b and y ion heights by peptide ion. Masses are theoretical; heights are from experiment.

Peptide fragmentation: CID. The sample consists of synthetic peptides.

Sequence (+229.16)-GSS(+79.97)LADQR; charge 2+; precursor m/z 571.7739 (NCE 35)
175.119(2) <y1>
287.192(3) <b1>
303.178(100) <y2>
374.224(1) <b2>
418.204(4) <y3>
489.242(4) <y4>
541.222(7) <b3>
602.326(11) <y5>
654.306(1) <b4>
725.343(7) <b5>
769.324(1) <y6>
840.370(69) <b6>
968.429(2) <b7>

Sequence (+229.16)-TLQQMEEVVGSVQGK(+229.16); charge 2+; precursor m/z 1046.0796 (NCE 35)
331.218(7) <b1>
376.276(5) <y1>
433.297(19) <y2>
444.302(13) <b2>
561.356(22) <y3>
572.361(22) <b3>
660.424(13) <y4>
700.419(30) <b4>
747.456(20) <y5>
804.478(100) <y6>
831.460(19) <b5>
903.546(65) <y7>
960.502(35) <b6>
1002.615(31) <y8>
1089.545(60) <b7>
1131.657(26) <y9>
1188.613(60) <b8>
1260.700(23) <y10>
1287.682(63) <b9>
1344.703(13) <b10>
1391.740(23) <y11>
1431.735(7) <b11>
1519.799(11) <y12>
1530.803(3) <b12>
1647.857(8) <y13>
1658.862(7) <b13>
1715.884(2) <b14>
1760.941(6) <y14>

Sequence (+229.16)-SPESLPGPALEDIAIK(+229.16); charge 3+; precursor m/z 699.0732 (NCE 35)
317.202(2) <b1>
376.276(100) <y1>
489.360(94) <y2>
515.821(1) <y7^2>
543.298(7) <b3>
551.339(1) <y8^2>
560.397(54) <y3>
599.866(4) <y9^2>
628.377(2) <y10^2>
630.330(6) <b4>
673.481(10) <y4>
676.903(27) <y11^2>
733.445(1) <y12^2>
743.414(63) <b5>
776.961(2) <y13^2>
788.508(9) <y5>
840.466(2) <b6>
841.482(1) <y14^2>
890.009(6) <y15^2>
897.488(5) <b7>
917.551(7) <y6>
1065.578(4) <b9>
1178.662(4) <b10>
1422.731(1) <b12>

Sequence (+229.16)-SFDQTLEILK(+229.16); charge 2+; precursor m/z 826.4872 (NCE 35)
317.202(5) <b1>
376.276(36) <y1>
464.271(7) <b2>
473.313(2) <y6^2>
489.360(30) <y2>
579.298(100) <b3>
602.444(30) <y3>
668.390(2) <y9^2>
707.356(11) <b4>
731.486(15) <y4>
808.404(15) <b5>
844.570(8) <y5>
921.488(9) <b6>
945.618(9) <y6>
1050.531(22) <b7>
1073.677(34) <y7>
1163.615(10) <b8>
1188.704(5) <y8>
1276.699(8) <b9>
1335.772(3) <y9>

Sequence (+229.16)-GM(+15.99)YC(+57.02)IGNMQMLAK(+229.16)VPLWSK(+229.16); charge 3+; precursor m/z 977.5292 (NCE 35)
376.276(6) <y1>
463.308(6) <y2>
649.387(6) <y3>
693.947(6) <y8^2>
757.321(6) <b4>
859.524(100) <y5>
927.427(12) <b6>
945.559(25) <y12^2>
958.592(31) <y6>
986.998(25) <b13^2>
1031.091(6) <y14^2>
1036.532(62) <b14^2>
1141.600(12) <b16^2>
1315.850(6) <y7>
1386.887(12) <y8>

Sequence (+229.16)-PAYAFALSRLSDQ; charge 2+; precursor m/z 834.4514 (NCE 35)
398.260(4) <b2>
561.323(4) <b3>
603.845(5) <b9^2>
632.361(4) <b4>
660.387(2) <b10^2>
703.903(3) <b11^2>
705.353(2) <y6>
761.417(100) <b12^2>
779.429(4) <b5>
818.437(1) <y7>
850.466(4) <b6>
889.474(2) <y8>
963.550(4) <b7>
1036.542(4) <y9>
1050.582(1) <b8>
1107.579(4) <y10>
1270.643(3) <y11>

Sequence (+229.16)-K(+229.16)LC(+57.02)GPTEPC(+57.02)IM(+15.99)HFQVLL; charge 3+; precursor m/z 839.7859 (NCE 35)
558.336(14) <b6^2>
622.857(100) <b7^2>
751.399(29) <b9^2>
752.370(29) <y12^2>
756.440(7) <y6>
807.941(79) <b10^2>
881.459(64) <b11^2>
917.564(14) <b4>
949.988(43) <b12^2>
1023.522(29) <b13^2>
1087.552(14) <b14^2>
1137.086(14) <b15^2>
1244.707(14) <b7>
1273.643(14) <y10>

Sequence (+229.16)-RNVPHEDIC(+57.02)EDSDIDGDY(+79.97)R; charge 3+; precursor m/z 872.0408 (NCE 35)
250.661(1) <b2^2>
300.195(2) <b3^2>
353.116(2) <y5^2>
386.271(3) <b1>
417.251(7) <b5^2>
418.149(69) <y2>
467.171(3) <y7^2>
481.772(12) <b6^2>
500.314(5) <b2>
510.687(5) <y8^2>
533.176(3) <y3>
539.286(75) <b7^2>
568.201(4) <y9^2>
590.197(62) <y4>
595.828(12) <b8^2>
599.383(16) <b3>
632.722(3) <y10^2>
675.843(11) <b9^2>
696.435(6) <b4>
705.224(15) <y5>
712.737(6) <y11^2>
740.364(31) <b10^2>
769.279(5) <y12^2>
797.878(100) <b11^2>
818.308(78) <y6>
826.793(8) <y13^2>
833.494(63) <b5>
841.394(61) <b12^2>
891.314(5) <y14^2>
898.907(78) <b13^2>
933.335(7) <y7>
955.449(18) <b14^2>
959.844(10) <y15^2>
962.537(7) <b6>
1008.370(17) <y16^2>
1012.963(99) <b15^2>
1020.367(36) <y8>
1041.473(4) <b16^2>
1057.904(3) <y17^2>
1077.564(16) <b7>
1098.987(80) <b17^2>
1114.926(6) <y18^2>
1135.394(12) <y9>
1190.648(5) <b8>
1220.502(7) <b18^2>
1264.437(4) <y10>
1350.679(2) <b9>
1424.467(4) <y11>
1479.721(1) <b10>
1537.551(10) <y12>
1652.578(3) <y13>
1781.621(2) <y14>

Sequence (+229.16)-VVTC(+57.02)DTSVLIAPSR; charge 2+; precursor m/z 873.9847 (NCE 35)
329.239(34) <b1>
359.204(12) <y3>
428.307(28) <b2>
430.241(24) <y4>
529.355(13) <b3>
543.325(10) <y5>
656.409(17) <y6>
689.385(7) <b4>
755.477(6) <y7>
804.412(88) <b5>
842.509(15) <y8>
905.460(7) <b6>
943.557(100) <y9>
992.492(12) <b7>
1058.584(15) <y10>
1091.560(21) <b8>
1204.645(30) <b9>
1218.615(23) <y11>
1317.729(29) <b10>
1319.662(57) <y12>
1388.766(25) <b11>
1418.731(70) <y13>
1572.850(4) <b13>

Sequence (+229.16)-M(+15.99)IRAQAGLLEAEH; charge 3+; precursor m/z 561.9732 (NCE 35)
356.156(3) <y3>
485.199(3) <y4>
543.818(6) <b8^2>
600.360(6) <b9^2>
654.357(2) <y12^2>
664.882(14) <b10^2>
700.400(21) <b11^2>
764.921(100) <b12^2>

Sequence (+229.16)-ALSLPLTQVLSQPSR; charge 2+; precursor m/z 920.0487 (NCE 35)
301.207(12) <b1>
359.204(4) <y3>
414.291(17) <b2>
487.262(1) <y4>
501.323(35) <b3>
574.294(5) <y5>
613.349(1) <y11^2>
614.407(29) <b4>
687.378(6) <y6>
711.460(2) <b5>
786.447(5) <y7>
824.544(6) <b6>
925.592(2) <b7>
1015.553(8) <y9>
1053.651(4) <b8>
1128.637(3) <y10>
1152.719(6) <b9>
1225.690(100) <y11>
1265.803(5) <b10>
1338.774(11) <y12>
1352.835(2) <b11>
1425.806(19) <y13>
1480.894(3) <b12>
1538.890(11) <y14>

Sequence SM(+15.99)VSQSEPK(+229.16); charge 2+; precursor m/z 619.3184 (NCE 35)
235.075(8) <b2>
334.143(8) <b3>
376.276(9) <y1>
421.175(5) <b4>
473.328(100) <y2>
502.285(5) <y7^2>
549.234(7) <b5>
575.802(3) <y8^2>
602.371(29) <y3>
636.266(4) <b6>
689.403(19) <y4>
765.308(20) <b7>
817.462(6) <y5>
904.494(11) <y6>
1003.562(3) <y7>